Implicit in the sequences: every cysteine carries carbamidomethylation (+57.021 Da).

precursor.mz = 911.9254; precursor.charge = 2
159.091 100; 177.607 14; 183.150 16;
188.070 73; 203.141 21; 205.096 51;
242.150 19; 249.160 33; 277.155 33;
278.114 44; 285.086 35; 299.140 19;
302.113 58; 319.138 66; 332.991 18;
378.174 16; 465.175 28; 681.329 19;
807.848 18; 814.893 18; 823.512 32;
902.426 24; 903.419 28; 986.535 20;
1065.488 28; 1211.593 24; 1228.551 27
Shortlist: {"FGIGDGNLQYYLYNW": 0.90}
Molecular formula: C88H115N19O24; Error: +0.0 ppm; Share of listed intensity explained: 43%; Cleavages seen: 5 of 14; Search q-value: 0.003; Residues the ladder does not order: F1-G2, I3-Q9, L12-Y13, N14-W15
Marked peaks: 159.09 is immonium W, 319.14 is y2, 302.11 is y2-NH3, 205.10 is b2, 465.18 is y3-NH3, 1065.49 is b10, 1228.55 is b11, 902.43 is b9

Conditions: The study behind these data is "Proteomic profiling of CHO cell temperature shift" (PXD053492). Sample origin: Cricetulus griseus. Protein digestion was performed with trypsin. MS/MS on Orbitrap Eclipse, fragmentation by HCD.